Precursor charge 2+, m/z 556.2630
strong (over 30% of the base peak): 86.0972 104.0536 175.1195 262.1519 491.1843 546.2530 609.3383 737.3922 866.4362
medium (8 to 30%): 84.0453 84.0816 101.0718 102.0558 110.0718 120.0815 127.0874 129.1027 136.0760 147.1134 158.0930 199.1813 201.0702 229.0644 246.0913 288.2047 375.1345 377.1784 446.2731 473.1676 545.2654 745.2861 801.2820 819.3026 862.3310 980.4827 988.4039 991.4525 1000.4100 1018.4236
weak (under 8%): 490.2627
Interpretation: MNEQYSALR
Confidence: 0.99
Mods: none | Theoretical neutral mass: 1110.5128 Da | Explained intensity: 49% | Backbone bonds with an ion: 7 of 8 | Order taken from the database: S6-A7
Assigned peaks: 175.1195 -> y1 +R | 288.2047 -> y2 +L | 446.2731 -> y4 +SA | 609.3383 -> y5 +Y | 737.3922 -> y6 +Q | 866.4362 -> y7 +E | 980.4827 -> y8 +N | 246.0913 -> b2 +MN | 375.1345 -> b3 +E | 158.0930 -> y1-NH3 | 229.0644 -> b2-NH3 | 84.0453 -> imm(E-H2O) | 86.0972 -> imm(L/I) | 101.0718 -> imm(Q) | 102.0558 -> imm(E) | 104.0536 -> imm(M) | 136.0760 -> imm(Y)

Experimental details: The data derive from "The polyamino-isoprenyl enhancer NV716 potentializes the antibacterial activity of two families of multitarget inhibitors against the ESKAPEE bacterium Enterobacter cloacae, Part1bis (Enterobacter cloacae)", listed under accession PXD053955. Sample organism: Enterobacter cloacae. The sample: strain: ATCC 23355; material: cell lysate; extract: streptavidin enrichment of click-labelled proteins. Peptides were produced with trypsin as the protease. Instrument | Q Exactive Plus. Fragment m/z values are singly charged equivalents where a charge could be assigned, and as recorded otherwise.